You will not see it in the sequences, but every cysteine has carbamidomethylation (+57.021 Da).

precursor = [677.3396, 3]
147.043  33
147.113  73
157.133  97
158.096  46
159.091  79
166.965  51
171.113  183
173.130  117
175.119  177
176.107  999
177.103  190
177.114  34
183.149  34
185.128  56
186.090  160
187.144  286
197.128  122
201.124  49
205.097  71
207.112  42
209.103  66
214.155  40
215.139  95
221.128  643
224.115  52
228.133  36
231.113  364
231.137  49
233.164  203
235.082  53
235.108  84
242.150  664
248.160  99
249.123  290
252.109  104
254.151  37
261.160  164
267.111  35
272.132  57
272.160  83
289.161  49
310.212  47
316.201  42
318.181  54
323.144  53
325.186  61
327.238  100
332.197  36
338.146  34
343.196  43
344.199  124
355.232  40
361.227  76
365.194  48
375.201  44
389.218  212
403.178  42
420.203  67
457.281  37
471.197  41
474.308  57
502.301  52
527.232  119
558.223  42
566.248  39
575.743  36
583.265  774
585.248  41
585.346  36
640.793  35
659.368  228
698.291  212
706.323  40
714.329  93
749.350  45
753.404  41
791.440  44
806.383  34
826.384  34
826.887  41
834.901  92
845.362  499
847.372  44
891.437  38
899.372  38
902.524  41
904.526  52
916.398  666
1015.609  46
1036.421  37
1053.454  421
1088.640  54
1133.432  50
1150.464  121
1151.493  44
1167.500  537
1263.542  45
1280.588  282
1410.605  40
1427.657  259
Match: FTIGAIFLNHAFDYMNR - 0.99
Mods: none
Chemical formula: C95H136N24O24S
Calculated mass: 2028.9880 Da
Matched intensity: 70%
Bond coverage: 14 of 16
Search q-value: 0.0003
Stretches of unproven order: F1-T2, A5-I6
Peak annotations:
- AI-CO internal, 157.133
- IG internal, 171.113
- y1, 175.119
- AI internal, 185.128
- TI-CO internal, 187.144
- TI-H2O internal, 197.128
- HA internal, 209.103
- TI internal, 215.139
- a2, 221.128
- NH-CO internal, 224.115
- LN internal, 228.133
- b2-H2O, 231.113
- IF-CO internal, 233.164
- IGA internal, 242.150
- b2, 249.123
- NH internal, 252.109
- TIG-H2O internal, 254.151
- IF internal, 261.160
- y2-NH3, 272.132
- TIG internal, 272.160
- y2, 289.161
- NHA internal, 323.144
- AIF internal, 332.197
- TIGA internal, 343.196
- b3-H2O, 344.199
- IGAI internal, 355.232
- LNH internal, 365.194
- FLN internal, 375.201
- GAIF internal, 389.218
- y3-NH3, 403.178
- y3, 420.203
- HAFD internal, 471.197
- y8++, 527.232
- y9-NH3++, 575.743
- y4, 583.265
- b6-H2O, 585.346
- y10++, 640.793
- y5, 698.291
- y11++, 714.329
- y13++, 806.383
- y14-NH3++, 826.384
- y14-NH3++ 13C, 826.887
- y14++, 834.901
- y6, 845.362
- y15++, 891.437
- y7-NH3, 899.372
- y7, 916.398
- y8-NH3, 1036.421
- y8, 1053.454
- y9-NH3, 1150.464
- y9, 1167.500
- y10-NH3, 1263.542
- y10, 1280.588
- y11, 1427.657

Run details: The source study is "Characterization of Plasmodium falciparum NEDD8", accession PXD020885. The biological material was derived from Saccharomyces cerevisiae. Sample details: strain: BY4741; material: anti-HA immunoprecipitate of cell lysate; genotype: rub1 deletion expressing HA-tagged yeast Rub1; treatment: anti-HA immunoprecipitation; medium: YPD; extract: in-gel tryptic digest. Digestion protease: trypsin. Instrument used: Q Exactive HF. Fragmentation used: HCD.